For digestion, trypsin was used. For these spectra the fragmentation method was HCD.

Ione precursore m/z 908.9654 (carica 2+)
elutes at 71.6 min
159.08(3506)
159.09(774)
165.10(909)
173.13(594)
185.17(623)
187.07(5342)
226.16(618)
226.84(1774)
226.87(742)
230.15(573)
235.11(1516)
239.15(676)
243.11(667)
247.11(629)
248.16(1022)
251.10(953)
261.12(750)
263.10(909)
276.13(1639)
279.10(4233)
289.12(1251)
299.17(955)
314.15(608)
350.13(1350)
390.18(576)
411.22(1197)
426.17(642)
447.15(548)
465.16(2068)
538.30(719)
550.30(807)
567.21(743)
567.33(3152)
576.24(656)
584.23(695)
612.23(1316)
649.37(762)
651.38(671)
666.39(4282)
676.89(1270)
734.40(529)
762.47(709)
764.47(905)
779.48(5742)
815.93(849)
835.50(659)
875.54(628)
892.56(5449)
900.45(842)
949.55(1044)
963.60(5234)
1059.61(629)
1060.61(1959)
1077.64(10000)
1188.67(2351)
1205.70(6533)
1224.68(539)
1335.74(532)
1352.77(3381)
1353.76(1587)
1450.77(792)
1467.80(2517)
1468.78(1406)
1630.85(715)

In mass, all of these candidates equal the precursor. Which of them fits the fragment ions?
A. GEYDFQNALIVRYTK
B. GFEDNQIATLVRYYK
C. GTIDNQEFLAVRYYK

A
The counts of b and y ions that match are 19 for A, 0 for B and 2 for C.

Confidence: confident
Fragment assignments: [(1077.64, "y9"), (1205.70, "y10"), (779.48, "y6"), (892.56, "y7"), (187.07, "b2"), (963.60, "y8"), (666.39, "y5"), (279.10, "internal YD"), (159.08, "a2"), (1352.77, "y11"), (567.33, "y4"), (1467.80, "y12"), (1188.67, "y10-17"), (465.16, "b4"), (1060.61, "y9-17"), (276.13, "internal FQ"), (235.11, "internal DF-28"), (350.13, "b3"), (612.23, "b5"), (676.89, "y11^2+"), (411.22, "y3"), (248.16, "y2"), (299.17, "internal NAL"), (251.10, "internal YD-28"), (263.10, "internal DF"), (815.93, "y13^2+"), (900.45, "precursor-17^2+"), (550.30, "y4-17"), (1450.77, "y12-17"), (649.37, "y5-17"), (1630.85, "y13"), (584.23, "a5"), (243.11, "internal QN"), (426.17, "internal YDF"), (875.54, "y7-17"), (314.15, "internal QNA"), (230.15, "y2-18"), (447.15, "b4-18"), (1335.74, "y11-17"), (734.40, "y12^2+")]